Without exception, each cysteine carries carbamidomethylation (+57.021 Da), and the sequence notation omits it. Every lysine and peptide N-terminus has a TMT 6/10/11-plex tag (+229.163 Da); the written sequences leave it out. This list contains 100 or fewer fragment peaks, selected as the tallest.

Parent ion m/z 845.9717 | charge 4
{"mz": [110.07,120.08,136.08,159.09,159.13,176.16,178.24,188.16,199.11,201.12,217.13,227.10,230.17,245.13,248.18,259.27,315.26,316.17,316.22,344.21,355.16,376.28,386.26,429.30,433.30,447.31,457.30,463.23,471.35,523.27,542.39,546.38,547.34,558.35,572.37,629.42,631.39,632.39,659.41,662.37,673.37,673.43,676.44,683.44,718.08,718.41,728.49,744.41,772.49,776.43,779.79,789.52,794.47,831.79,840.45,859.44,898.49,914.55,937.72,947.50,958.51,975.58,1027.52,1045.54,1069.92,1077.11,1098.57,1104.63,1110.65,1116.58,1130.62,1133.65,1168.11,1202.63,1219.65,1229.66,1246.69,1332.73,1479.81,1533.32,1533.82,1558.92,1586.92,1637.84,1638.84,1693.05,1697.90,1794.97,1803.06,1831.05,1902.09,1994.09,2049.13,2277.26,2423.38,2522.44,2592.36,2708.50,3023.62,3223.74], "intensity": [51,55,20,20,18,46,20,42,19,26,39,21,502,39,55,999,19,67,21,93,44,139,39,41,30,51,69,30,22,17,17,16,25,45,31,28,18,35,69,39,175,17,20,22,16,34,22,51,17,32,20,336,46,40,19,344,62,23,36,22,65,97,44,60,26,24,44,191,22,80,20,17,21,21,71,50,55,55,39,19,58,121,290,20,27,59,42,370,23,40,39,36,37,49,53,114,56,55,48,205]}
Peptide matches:
  NLTDADVSALKPFAFIDEADISGRK (prob. 99%)
Mods: only the fixed ones
Calculated monoisotopic mass: 3379.8596 Da
Precursor error: -0.6 ppm
From protein: Aminomethyltransferase (gcvT, P54378)
Location: 157-181
Organism: Bacillus subtilis
Ions assigned: 120.08 F immonium; 201.12 IS internal; 217.13 PF-CO internal; 230.17 cleaved tag; 245.13 PF internal; 316.17 PFA internal; 316.22 a1; 344.21 b1; 376.28 y1; 386.26 y5-H2O++; 429.30 a2; 457.30 b2; 463.23 PFAF internal; 471.35 LK internal; 542.39 ALK internal; 558.35 b3; 572.37 y3-NH3; 629.42 SALK internal; 659.41 y4-NH3; 673.37 b4; 676.44 y4; 718.08 y15+++; 718.41 y15+++ isotope; 744.41 b5; 772.49 y5-NH3; 789.52 y5; 840.45 y13-H2O++; 859.44 b6; 958.51 b7; 975.58 y7; 1027.52 b8-H2O; 1045.54 b8; 1098.57 b9-H2O; 1104.63 y8; 1116.58 b9; 1130.62 b17-NH3++; 1202.63 y9-NH3; 1219.65 y9; 1229.66 b10; 1332.73 y10; 1479.81 y11; 1533.82 y12-NH3; 1558.92 a11; 1586.92 b11; 1697.90 y13; 1794.97 y14; 1803.06 a13; 1831.05 b13; 1902.09 b14; 2049.13 b15; 2277.26 b17; 2423.38 y18; 2522.44 y19; 2592.36 b20; 2708.50 y21

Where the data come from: Sampled organism(s): Bacillus subtilis PY79. Experimental condition: strain: PY79; material: mature spores; extract: high pH reversed-phase peptide fraction; fraction: 5. Peptides were produced with trypsin as the protease. Measured on Orbitrap Fusion.